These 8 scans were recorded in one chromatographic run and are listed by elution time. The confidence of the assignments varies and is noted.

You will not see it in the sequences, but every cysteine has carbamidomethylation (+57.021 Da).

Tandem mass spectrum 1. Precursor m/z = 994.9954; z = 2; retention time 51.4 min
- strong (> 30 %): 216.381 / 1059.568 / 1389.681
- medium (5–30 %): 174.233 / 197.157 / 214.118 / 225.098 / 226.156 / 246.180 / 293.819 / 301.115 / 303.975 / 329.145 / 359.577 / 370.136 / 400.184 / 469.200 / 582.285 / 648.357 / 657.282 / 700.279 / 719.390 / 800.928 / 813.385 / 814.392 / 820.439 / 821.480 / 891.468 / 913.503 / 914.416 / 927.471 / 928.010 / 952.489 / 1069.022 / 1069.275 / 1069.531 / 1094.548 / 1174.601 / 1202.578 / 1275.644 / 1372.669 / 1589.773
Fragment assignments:
246.180 y2
648.357 y6
719.390 y7
820.439 y8
891.468 y9
1059.568 y11
1174.601 y12
1275.644 y13
1389.681 y14
1589.773 y16
214.118 b2
329.145 b3
400.184 b4
1372.669 y14-NH3
469.200 b5-H2O
582.285 b6-H2O
301.115 internal NDA
Best match: VNDASINTDPAATASTVDVK
Confidence: 0.99

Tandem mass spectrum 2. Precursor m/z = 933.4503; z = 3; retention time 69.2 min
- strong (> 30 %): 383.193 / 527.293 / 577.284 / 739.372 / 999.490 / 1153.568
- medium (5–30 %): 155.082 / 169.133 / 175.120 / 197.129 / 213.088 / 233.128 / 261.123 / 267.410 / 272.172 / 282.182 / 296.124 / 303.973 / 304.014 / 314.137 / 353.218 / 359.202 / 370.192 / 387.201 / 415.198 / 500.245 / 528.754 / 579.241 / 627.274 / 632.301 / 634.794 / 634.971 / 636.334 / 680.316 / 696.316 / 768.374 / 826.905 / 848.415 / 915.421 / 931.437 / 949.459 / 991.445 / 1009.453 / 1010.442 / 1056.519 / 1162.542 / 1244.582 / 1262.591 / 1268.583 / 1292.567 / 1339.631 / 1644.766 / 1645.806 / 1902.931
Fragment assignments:
175.120 y1
272.172 y2
359.202 y3
527.293 y5
739.372 y7
370.192 y7++
999.490 y9
500.245 y9++
1056.519 y10
528.754 y10++
1153.568 y11
577.284 y11++
1268.583 y12
634.794 y12++
1339.631 y13
768.374 y15++
282.182 b3
353.218 b4
636.334 b7
848.415 b9
949.459 b10
1262.591 b13
1644.766 b17
931.437 b10-H2O
1244.582 b13-H2O
155.082 internal PG
169.133 internal PV-CO
197.129 internal PV
213.088 internal PD
233.128 internal PY-CO
261.123 internal PY
296.124 internal PDT-H2O
314.137 internal PDT
383.193 internal PVAD
415.198 internal PGPY
627.274 internal PGPYPD
Best match: APLAPDAPDTPDTPVADPGPYPDPASPR isolated at M+1
Confidence: 0.99

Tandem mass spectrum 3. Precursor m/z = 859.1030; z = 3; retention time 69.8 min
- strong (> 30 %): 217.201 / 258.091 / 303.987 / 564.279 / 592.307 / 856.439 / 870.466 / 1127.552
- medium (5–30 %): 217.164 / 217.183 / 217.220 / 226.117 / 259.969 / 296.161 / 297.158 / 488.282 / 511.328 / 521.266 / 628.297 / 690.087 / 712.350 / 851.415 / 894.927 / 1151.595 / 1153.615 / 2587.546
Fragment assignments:
488.282 y4
870.466 y8
1127.552 y10
564.279 y10++
712.350 y13++
856.439 b9
1151.595 b12
851.415 y16-NH3++
628.297 b7-H2O
226.117 internal PQ
258.091 internal PC
296.161 internal PPT
297.158 internal PQA
592.307 internal PPTPQA
Best match: TPTSASTPIPPTPQAPCPAVDAEIR isolated at M+1
Confidence: 0.60

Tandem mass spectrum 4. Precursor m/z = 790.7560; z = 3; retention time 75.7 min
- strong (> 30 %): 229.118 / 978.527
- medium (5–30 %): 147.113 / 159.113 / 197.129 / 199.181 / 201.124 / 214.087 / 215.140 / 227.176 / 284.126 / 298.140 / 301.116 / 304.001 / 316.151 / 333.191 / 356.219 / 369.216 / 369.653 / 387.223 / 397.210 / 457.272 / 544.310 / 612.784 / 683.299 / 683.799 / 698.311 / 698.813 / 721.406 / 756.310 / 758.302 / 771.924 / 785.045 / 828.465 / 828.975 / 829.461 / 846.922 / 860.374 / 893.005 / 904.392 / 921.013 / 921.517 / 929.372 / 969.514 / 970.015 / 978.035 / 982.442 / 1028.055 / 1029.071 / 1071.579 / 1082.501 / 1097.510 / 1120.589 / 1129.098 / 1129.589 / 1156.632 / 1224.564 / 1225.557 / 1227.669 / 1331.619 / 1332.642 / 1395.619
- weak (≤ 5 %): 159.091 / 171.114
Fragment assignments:
147.113 y1
457.272 y4
544.310 y5
829.461 y7
1156.632 y10
1227.669 y11
721.406 y13++
771.924 y14++
828.465 y15++
921.013 y17++
978.527 y18++
1028.055 y19++
1071.579 y20++
1129.098 y21++
229.118 b2
316.151 b3
969.514 y18-H2O++
970.015 y18-NH3++
1120.589 y21-NH3++
298.140 b3-H2O
397.210 b4-H2O
201.124 a2
171.114 internal AV
197.129 internal IT-H2O
215.140 internal IT
301.116 internal N[+0.9840]GQ
387.223 internal TTIA
921.517 y17++ iso1
Best match: IDSVN[+0.9840]GQITTIAVLDRESPNVK
Confidence: 0.95

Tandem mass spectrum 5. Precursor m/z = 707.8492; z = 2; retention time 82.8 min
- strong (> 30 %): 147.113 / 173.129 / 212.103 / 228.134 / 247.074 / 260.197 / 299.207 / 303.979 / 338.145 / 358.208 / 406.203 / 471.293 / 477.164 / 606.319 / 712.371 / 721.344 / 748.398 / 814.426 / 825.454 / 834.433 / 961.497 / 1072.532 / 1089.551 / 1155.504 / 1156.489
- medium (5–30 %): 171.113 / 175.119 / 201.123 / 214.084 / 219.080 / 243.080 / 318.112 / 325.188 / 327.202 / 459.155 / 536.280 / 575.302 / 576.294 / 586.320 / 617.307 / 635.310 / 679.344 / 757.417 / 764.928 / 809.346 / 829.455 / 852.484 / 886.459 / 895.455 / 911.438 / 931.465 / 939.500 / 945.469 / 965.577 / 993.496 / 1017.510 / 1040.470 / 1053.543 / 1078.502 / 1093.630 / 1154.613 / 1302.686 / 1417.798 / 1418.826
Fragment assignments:
147.113 y1
260.197 y2
575.302 y5
712.371 y6
825.454 y7
1053.543 y9
1154.613 y10
477.164 b4
911.438 b8
1040.470 b9
1155.504 b10
243.080 b2-H2O
459.155 b4-H2O
338.145 internal HAE
Best match: [+42.0106]-SMTDLLHAEDIK
Confidence: 0.75

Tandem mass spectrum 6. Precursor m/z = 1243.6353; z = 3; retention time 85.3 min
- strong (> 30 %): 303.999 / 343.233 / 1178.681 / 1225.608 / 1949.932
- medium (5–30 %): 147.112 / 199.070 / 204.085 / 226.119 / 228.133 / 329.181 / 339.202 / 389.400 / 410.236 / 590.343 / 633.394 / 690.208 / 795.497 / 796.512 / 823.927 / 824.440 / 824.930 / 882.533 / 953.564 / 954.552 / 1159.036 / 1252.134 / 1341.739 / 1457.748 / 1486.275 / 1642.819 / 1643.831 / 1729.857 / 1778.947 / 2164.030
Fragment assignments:
147.112 y1
343.233 y3
795.497 y7
882.533 y8
953.564 y9
1178.681 y11
1341.739 y12
1642.819 y15
1729.857 y16
1949.932 y18
228.133 b2
329.181 b3
1225.608 b12
410.236 b4-H2O
823.927 b16-H2O++
226.119 internal PQ
339.202 internal PQI
1643.831 y15 iso1
Best match: VQTVNSQGKGPEPQITIGYSGEDYPQASPLLEPVK isolated at M+2
Confidence: 0.80
Runners-up: VQTVNSQGKGPEPQ[+0.9840]ITIGYSGEDYPQASPLLEPVK isolated at M+1 - 0.10

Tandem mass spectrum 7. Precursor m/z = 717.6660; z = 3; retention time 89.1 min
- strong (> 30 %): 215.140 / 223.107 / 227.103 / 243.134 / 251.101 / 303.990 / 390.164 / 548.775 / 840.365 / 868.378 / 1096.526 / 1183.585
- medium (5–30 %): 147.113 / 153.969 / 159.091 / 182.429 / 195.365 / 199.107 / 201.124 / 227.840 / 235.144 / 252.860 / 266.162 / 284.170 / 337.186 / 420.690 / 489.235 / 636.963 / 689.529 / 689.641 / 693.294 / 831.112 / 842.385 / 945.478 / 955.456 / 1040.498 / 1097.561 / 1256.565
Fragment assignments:
147.113 y1
284.170 y2
693.294 y5
840.365 y6
420.690 y6++
1040.498 y8
1256.565 y10
243.134 b2
266.162 y2-H2O
215.140 a2
390.164 internal PEY
489.235 internal PEYV
Best match: LEPEYVYTDSLFYMDHK isolated at M+1
Confidence: 0.90

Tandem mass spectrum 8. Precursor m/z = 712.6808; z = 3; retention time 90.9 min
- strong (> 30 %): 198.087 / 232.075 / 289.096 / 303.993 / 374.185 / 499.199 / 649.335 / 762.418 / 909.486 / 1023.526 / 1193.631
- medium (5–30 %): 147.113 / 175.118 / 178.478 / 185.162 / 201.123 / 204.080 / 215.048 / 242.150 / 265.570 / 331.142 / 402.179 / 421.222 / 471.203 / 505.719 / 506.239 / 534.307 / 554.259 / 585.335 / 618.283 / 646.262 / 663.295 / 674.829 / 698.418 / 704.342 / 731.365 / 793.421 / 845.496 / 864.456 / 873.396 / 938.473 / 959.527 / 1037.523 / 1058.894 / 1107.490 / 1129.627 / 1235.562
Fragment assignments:
175.118 y1
873.396 y6
505.719 y7++
1107.490 y8
554.259 y8++
1235.562 y10
618.283 y10++
674.829 y11++
731.365 y12++
938.473 y16++
Best match: DGSSDLVLIGAPHFYEQMR isolated at M+1
Confidence: 0.90

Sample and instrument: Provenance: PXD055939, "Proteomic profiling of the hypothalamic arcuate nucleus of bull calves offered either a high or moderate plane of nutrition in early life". Sample origin: Bos taurus. Conditions of this sample: material: hypothalamic arcuate nucleus. Enzymatic digestion was performed using trypsin. Mass spectrometer: Q Exactive HF. Fragmentation method: HCD.